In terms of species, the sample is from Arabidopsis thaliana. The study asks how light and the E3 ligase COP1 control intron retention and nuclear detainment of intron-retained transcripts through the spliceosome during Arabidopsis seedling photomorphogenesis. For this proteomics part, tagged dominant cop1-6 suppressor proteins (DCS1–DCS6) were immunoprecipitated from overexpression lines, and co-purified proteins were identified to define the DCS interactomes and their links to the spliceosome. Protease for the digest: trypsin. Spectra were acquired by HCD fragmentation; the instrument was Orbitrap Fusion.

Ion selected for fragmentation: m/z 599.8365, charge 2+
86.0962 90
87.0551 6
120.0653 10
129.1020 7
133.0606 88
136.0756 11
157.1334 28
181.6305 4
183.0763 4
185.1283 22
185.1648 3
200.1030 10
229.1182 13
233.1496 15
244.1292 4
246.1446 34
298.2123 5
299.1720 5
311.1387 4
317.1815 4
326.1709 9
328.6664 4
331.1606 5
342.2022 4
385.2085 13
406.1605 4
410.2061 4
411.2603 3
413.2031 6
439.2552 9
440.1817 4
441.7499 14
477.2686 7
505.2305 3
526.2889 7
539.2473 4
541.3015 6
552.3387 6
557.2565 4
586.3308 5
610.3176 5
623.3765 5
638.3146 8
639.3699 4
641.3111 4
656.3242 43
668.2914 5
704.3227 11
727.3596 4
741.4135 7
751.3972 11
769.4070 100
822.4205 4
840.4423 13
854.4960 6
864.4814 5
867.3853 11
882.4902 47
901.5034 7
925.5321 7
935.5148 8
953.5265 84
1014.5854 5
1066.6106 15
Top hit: KDSPLDIIAIN (confident)
Mods: none
Chemical formula: C53H91N13O18
Theoretical neutral mass: 1197.6605 Da
Mass error: -1.7 ppm
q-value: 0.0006
Peptide ends: one end was not made by the enzyme
Interpreted peaks: b7 769.4070, imm(L/I) 86.0962, y1 133.0606, b9 953.5265, b8 882.4902, b6 656.3242, y2 246.1446, int(IA-28) 157.1334, int(IA) 185.1283, b10 1066.6106, b8^2+ 441.7499, b7^2+ 385.2085, y2-17 229.1182, b7-18 751.3972, int(PLD) 326.1709, int(PLDI) 439.2552, b9-18 935.5148, b6-18 638.3146, a7 741.4135, b9^2+ 477.2686, a9 925.5321, imm(N) 87.0551, a8 854.4960, b5 541.3015, int(PLDII) 552.3387, int(DSPL) 413.2031, b8-18 864.4814, int(IIA) 298.2123, int(PLDIIA) 623.3765, b3 331.1606, y3-18 299.1720, y3 317.1815, b2 244.1292, int(LDI) 342.2022, b4-18 410.2061, b6^2+ 328.6664